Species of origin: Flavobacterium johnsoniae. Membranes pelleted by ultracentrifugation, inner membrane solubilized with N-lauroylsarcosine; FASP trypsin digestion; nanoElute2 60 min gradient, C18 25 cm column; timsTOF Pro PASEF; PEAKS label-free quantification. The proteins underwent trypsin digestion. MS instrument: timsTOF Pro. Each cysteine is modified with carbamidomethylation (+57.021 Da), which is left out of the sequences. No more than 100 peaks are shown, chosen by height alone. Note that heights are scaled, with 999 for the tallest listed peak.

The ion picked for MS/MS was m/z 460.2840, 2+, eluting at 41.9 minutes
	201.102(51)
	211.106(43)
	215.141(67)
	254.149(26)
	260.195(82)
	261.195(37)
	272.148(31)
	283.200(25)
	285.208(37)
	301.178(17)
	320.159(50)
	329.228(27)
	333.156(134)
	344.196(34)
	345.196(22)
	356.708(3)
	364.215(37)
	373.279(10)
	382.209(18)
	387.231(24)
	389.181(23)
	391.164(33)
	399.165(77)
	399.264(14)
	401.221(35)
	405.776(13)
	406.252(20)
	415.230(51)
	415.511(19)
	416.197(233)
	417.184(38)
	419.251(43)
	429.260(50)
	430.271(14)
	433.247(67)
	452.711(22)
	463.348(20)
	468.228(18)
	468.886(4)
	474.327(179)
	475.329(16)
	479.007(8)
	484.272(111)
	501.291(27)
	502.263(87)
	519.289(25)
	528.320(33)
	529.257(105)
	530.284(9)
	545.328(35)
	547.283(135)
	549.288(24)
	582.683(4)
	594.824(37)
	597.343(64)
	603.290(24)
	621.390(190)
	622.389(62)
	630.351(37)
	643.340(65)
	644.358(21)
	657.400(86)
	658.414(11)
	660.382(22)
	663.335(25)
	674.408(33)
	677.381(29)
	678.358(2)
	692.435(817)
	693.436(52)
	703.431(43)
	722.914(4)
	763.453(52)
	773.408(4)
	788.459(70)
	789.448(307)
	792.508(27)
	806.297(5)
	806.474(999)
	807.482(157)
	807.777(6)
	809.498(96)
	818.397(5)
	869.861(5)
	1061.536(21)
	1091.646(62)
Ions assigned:
260.20 → y2 +LK
373.28 → y3 +L
474.33 → y4 +T
621.39 → y5 +F
692.44 → y6 +A
806.47 → y7 +N
547.28 → b5
660.38 → b6 +L
674.41 → y6-H2O
788.46 → y7-H2O
789.45 → y7-NH3
211.11 → b2-NH3
643.34 → b6-NH3
519.29 → a5
320.16 → int. AFT
333.16 → int. NAF
475.33 → y4 isotope
622.39 → y5 isotope
693.44 → y6 isotope
807.48 → y7 isotope
Top hit: INAFTLLK
ID confidence: 0.99
Calculated monoisotopic mass: 918.5539 Da; Bonds covered: 6 of 7; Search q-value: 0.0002; Residues whose order the peaks leave open: L7-K8